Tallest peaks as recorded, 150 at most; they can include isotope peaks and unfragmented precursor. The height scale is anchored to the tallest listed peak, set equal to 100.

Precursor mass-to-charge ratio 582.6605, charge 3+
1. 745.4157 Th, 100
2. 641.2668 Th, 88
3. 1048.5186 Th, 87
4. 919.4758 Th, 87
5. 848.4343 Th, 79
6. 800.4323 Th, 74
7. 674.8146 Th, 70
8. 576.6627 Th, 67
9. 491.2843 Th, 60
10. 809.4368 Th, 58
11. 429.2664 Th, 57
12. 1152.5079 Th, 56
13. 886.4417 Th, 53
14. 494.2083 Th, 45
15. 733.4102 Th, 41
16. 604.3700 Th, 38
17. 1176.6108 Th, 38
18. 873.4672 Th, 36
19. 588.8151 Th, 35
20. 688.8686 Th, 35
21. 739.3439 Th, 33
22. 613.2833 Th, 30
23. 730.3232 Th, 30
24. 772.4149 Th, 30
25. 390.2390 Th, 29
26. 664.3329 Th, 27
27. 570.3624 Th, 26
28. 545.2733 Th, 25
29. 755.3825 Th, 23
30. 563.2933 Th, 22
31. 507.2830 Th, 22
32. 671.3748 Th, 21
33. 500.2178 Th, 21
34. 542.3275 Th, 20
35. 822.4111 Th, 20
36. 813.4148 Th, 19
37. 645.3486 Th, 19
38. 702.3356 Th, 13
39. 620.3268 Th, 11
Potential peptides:
1. KQLSLKEADEITAATK (99%)
PTMs: none; Elemental formula: C75H132N20O27; Precursor mass error: +1.5 ppm; Backbone bonds with an ion: 13 of 15; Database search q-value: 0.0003; Measured neutral mass: 1744.960 Da
Interpreted peaks: y4 at 390.2390, y5 +T at 491.2843, y6 +I at 604.3700, y7 +E at 733.4102, y8 +D at 848.4343, y9 +A at 919.4758, y10 +E at 1048.5186, y11 +K at 1176.6108, y11++ at 588.8151, y12++ +L at 645.3486, y13++ +S at 688.8686, y14++ +L at 745.4157, y15++ +Q at 809.4368, b5 at 570.3624, b9++ at 507.2830, b15++ at 800.4323, b10-NH3++ at 563.2933, prec-H2O+++ at 576.6627

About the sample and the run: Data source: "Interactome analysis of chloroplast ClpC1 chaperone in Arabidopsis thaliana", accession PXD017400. The specimen is from Arabidopsis thaliana. Enzymatic digestion was performed using trypsin. Instrument = Q Exactive.